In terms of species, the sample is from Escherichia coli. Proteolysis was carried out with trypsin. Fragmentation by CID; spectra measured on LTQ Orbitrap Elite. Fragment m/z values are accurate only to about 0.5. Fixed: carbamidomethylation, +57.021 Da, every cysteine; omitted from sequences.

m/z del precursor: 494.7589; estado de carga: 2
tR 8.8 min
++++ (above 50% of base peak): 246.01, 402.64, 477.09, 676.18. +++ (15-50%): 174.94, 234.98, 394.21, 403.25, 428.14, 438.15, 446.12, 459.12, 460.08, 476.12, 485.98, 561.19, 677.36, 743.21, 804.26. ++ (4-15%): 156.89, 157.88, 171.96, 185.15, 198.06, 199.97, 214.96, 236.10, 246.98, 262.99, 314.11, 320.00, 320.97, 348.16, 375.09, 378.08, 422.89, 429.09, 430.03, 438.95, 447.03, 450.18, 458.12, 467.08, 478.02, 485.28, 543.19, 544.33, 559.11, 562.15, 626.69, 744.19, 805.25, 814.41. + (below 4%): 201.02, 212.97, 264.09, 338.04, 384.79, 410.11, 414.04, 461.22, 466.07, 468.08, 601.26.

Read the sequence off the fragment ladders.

The precursor appears at m/z 494.7589 with charge 2+; its neutral mass is 987.503 Da.

y series read C-terminus first; origin at water plus a proton (19.018):
y1 174.94: +155.92 = R
y2 246.01: +71.07 = A
y3 375.09: +129.08 = E
y4 446.12: +71.03 = A
y5 561.19: +115.07 = D
y6 676.18: +114.99 = D
y7 804.26: +128.08 = K/Q
What remains between the final y ion and the whole peptide (MH+)? 184.25 = a gap that may be A + L/I, or P + S (this step gives no order)

Start at 1.007 (a proton) and follow the b series from the N-terminus:
b2 185.15: +184.14 = a gap that may be A + L/I, or P + S (this step gives no order)
b4 428.14: +242.99 = a gap that may be D + K/Q, or E + N, or G + W, or R + S (this step gives no order)
b5 543.19: +115.05 = D
b7 743.21: +200.02 = a gap that may be A + E, or L/I + S, or T + V (this step gives no order)
b8 814.41: +71.20 = A
Gap between the last b ion and the whole peptide (MH+, less water): 156.09 = R

From these steps alone: (184.14 Da)(K/Q)DDAEAR.

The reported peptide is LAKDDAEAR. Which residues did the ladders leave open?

184.14 = LA (calculated 184.121)
Total: 987.499 Da calculated, 987.503 Da from the precursor.

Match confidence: 0.99
Interpreted peaks: 402.64 [y_7++] | 676.18 [y_6+] | 246.01 [y_2+] | 438.15 [y_8++] | 743.21 [b_7+] | 485.98 [precursor-H2O++] | 446.12 [y_4+] | 561.19 [y_5+] | 677.36 [y_6+ isotope] | 804.26 [y_7+] | 428.14 [b_4+] | 174.94 [y_1+] | 543.19 [b_5+] | 744.19 [b_7+ isotope] | 805.25 [y_7+ isotope] | 544.33 [b_5+ isotope] | 185.15 [b_2+] | 562.15 [y_5+ isotope] | 375.09 [y_3+] | 447.03 [y_4+ isotope] | 814.41 [b_8+] | 410.11 [b_4-H2O+]